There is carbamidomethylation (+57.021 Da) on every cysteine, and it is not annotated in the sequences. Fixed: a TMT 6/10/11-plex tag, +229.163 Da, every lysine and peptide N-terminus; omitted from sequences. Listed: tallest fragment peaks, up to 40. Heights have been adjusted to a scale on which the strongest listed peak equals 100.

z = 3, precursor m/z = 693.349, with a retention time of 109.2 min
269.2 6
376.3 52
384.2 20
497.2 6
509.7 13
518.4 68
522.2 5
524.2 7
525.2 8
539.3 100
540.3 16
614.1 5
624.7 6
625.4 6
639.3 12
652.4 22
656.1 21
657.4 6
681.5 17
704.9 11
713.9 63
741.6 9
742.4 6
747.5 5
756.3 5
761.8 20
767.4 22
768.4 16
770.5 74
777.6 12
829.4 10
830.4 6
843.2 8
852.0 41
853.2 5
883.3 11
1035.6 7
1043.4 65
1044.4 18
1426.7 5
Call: YFVEDCPGNDLYK
Conf.: 99%
Runners-up: none in contention
Mods: only the fixed ones
Formula: C89[13C]8H142N18[15N]2O28S
Matched intensity: 78%
Cleavages seen: 7 of 12
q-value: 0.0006
Protein: Splicing factor Cactin (PAPYR_9748, A0ABQ8UEU6)
Residues: 569-581
Species: Paratrimastix pyriformis
Measured neutral mass: 2077.025 Da
Marked peaks: 376.3 y(1), 539.3 y(2), 652.4 y(3), 767.4 y(4), 384.2 y(4)^2, 1035.6 y(7), 518.4 y(7)^2, 639.3 b(3), 883.3 b(5), 1043.4 b(6), 1426.7 b(10), 713.9 b(10)^2, 770.5 b(11)^2, 852.0 b(12)^2, 704.9 b(10)-H2O^2, 509.7 y(7)-NH3^2 or y(7)-H2O^2, 656.1 y(9)^2 or b(9)^2, 843.2 y(12)^2 or b(12)-H2O^2, 1044.4 b(6) M+1

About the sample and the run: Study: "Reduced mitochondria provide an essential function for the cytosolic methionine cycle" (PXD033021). Organism of origin: Paratrimastix pyriformis. The sample: material: cells; tmt channels: differential centrifugation subcellular fractions (LOPIT). The proteins underwent trypsin digestion. Spectra were acquired by CID fragmentation; the instrument was Orbitrap Fusion. MS2 resolution: low (0.5 m/z tolerance).